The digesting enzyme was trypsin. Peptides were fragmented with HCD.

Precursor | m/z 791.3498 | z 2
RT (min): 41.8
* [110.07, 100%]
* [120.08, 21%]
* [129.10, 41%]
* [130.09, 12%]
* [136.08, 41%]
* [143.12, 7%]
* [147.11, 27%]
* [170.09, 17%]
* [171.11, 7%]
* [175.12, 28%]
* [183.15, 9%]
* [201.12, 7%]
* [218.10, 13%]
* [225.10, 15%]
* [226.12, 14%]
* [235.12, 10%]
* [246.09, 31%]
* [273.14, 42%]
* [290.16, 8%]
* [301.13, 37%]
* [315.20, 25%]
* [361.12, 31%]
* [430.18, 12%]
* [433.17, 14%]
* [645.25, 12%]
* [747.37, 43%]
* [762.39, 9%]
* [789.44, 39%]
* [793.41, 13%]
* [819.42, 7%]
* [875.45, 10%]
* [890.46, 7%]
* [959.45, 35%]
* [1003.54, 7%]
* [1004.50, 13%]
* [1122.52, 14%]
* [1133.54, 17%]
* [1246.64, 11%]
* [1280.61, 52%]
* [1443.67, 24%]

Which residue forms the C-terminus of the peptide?
The residue is lysine (K).

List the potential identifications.
NMDVYPDPYGDPAK
Confidence in the match: high, 99%
Also possible: none

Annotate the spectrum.
y1 at 147.11, y3 at 315.20, y7 at 747.37, y9 at 959.45, y10 at 1122.52, b2 at 246.09, b3 at 361.12, y1-H2O at 129.10, y1-NH3 at 130.09, y2-NH3 at 201.12, a2 at 218.10, internal DPYG at 433.17, Imm-Y at 136.08